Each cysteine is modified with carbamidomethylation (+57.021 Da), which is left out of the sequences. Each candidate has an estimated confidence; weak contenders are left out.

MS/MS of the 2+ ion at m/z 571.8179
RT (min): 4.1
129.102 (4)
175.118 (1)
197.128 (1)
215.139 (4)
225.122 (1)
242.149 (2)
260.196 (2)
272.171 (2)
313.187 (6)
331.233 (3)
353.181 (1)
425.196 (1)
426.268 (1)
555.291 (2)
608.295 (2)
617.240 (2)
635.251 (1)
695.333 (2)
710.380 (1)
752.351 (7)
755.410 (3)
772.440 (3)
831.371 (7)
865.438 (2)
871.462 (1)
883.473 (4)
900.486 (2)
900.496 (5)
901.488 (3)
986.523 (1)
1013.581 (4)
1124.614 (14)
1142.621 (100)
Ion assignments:
175.12: y(1)+
272.17: y(2)+
772.44: y(7)+
900.50: y(8)+
1013.58: y(9)+
871.46: b(8)+
755.41: y(7)-NH3+
883.47: y(8)-NH3+
225.12: b(2)-H2O+
353.18: b(3)-H2O+
215.14: a(2)+
1142.62: parent+
Interpretation: EIQSLSGRPR (confidence 99%)
PTMs: none
Formula: C47H83N17O16
Monoisotopic mass: 1141.6204 Da
Mass error: +0.8 ppm
Intensity explained: 66%
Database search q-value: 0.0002
Observed mass: 1141.621 Da
Order not fixed by the main ion series: S4-R8

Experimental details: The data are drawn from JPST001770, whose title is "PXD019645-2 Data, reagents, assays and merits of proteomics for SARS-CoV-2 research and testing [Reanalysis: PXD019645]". Enzyme used for proteolysis: trypsin. The data come from Orbitrap Fusion Lumos.